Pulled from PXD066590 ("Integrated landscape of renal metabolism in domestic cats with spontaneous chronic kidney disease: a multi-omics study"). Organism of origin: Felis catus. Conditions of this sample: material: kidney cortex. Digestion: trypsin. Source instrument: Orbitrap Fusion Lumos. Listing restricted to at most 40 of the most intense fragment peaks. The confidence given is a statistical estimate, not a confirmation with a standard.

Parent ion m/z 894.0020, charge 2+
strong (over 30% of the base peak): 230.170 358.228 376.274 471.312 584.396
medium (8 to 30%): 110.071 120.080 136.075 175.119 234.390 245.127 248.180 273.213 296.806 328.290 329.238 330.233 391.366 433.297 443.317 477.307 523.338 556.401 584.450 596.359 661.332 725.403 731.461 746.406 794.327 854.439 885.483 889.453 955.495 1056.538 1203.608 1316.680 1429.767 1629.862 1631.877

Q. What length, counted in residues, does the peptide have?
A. A total of 11 residues.

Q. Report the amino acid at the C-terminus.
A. The residue is lysine (K).

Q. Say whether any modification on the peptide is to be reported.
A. Yes, the following: a TMT 6/10/11-plex tag on the N-terminus and a TMT 6/10/11-plex tag on K11.

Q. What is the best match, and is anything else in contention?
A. [TMT6plex]-QLIFTTEEYGK[TMT6plex] (99%)

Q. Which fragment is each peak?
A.
230.170,whole tag
471.312,b2+
358.228,b1+
584.396,b3+
376.274,y1+
1203.608,y8+
433.297,y2+
725.403,y4+
1429.767,y10+
955.495,y6+
596.359,y3+
1056.538,y7+
556.401,a3+
1316.680,y9+
136.075,Y immonium
854.439,y5+
731.461,b4+
443.317,a2+
120.080,F immonium
330.233,a1+
885.483,prec-NH3++

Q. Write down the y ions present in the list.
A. y1, y2, y3, y4, y5, y6, y7, y8, y9 and y10.

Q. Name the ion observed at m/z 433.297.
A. m/z 433.297 represents y2+, namely the last 2 residues (GK), charge 1+.

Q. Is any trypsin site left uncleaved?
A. No missed cleavages.

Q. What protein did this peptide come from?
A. Translin associated factor X (TSNAX, A0ABI7XEE0), residues 151 to 161.